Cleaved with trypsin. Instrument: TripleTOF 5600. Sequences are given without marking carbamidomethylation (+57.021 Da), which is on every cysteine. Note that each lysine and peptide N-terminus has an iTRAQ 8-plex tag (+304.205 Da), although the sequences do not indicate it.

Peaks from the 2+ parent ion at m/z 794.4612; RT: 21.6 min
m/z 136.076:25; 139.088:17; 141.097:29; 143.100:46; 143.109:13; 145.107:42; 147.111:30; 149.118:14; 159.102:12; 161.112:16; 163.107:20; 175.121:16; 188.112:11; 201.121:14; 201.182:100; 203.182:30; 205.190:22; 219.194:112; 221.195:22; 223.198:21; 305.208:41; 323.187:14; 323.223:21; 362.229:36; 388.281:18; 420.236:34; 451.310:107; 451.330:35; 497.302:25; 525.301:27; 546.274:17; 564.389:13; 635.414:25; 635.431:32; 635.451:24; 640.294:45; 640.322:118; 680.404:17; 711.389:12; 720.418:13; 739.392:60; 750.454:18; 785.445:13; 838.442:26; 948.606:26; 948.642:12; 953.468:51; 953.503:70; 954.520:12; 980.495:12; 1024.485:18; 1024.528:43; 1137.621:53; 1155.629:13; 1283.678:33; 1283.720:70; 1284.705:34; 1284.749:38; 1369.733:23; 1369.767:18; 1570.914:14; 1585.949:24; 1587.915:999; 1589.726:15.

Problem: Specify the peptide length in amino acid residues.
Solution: 9 residues long.

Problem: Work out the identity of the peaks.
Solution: 451.310 -> y_1, 635.431 -> y_3, 750.454 -> y_4, 948.606 -> y_6, 362.229 -> b_1, 525.301 -> b_2, 640.322 -> b_3, 739.392 -> b_4, 953.503 -> b_6, 1024.528 -> b_7, 1137.621 -> b_8, 497.302 -> a_2, 785.445 -> parent-H2O^2, 1587.915 -> parent, 136.076 -> immonium Y

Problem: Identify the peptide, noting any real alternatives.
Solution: GYDVVDAIK
Estimated confidence: almost certain